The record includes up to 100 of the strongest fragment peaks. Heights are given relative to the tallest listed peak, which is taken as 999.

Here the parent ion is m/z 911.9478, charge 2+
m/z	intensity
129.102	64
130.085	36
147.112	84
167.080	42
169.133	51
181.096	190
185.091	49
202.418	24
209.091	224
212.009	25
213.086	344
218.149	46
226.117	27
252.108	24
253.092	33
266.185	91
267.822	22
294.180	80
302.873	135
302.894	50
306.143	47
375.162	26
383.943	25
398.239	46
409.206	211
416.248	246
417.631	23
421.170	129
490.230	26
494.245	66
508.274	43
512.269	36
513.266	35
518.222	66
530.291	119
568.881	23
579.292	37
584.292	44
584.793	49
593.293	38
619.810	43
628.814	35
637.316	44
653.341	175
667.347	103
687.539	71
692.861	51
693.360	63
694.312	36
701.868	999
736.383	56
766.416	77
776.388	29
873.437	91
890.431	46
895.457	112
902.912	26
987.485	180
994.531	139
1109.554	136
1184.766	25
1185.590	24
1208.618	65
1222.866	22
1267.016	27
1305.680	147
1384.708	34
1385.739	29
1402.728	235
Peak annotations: 147.112 y1 +K | 218.149 y2 +A | 416.248 y4 +PT | 530.291 y5 +N | 667.347 y6 +H | 766.416 y7 +V | 895.457 y8 +E | 994.531 y9 +V | 1109.554 y10 +D | 1208.618 y11 +V | 1305.680 y12 +P | 653.341 y12++ | 1402.728 y13 +P | 701.868 y13++ | 209.091 b2 +[Gln->pyro-Glu]-QP | 306.143 b3 +P | 421.170 b4 +D | 518.222 b5 +P | 129.102 y1-H2O | 130.085 y1-NH3 | 398.239 y4-H2O | 513.266 y5-NH3 | 1384.708 y13-H2O | 692.861 y13-H2O++ | 693.360 y13-NH3++ | 181.096 a2 | 490.230 a5 | 185.091 internal PD-CO | 213.086 internal PD | 252.108 internal HN | 294.180 internal PPV | 409.206 internal DPPV | 508.274 internal PPVDV | 637.316 internal PPVDVE
Match: [Gln->pyro-Glu]-QPPDPPVDVEVHNPTAK
P(correct): 99%
Chemical formula: C81H123N21O27
Calculated mass: 1821.8897 Da
Share of listed intensity explained: 74%
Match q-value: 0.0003
Protein: Titin (Ttn, A2ASS6)
Neutral mass: 1821.881 Da
Order not shown by the fragments: Q1-P2, P14-T15

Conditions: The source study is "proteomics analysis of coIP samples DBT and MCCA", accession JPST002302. The material is from Mus musculus. The sample: genotype: wild type; treatment: anti-DBT antibody pull-down. Digestion was done with trypsin. The instrument in this experiment was Q Exactive; ions were fragmented by HCD.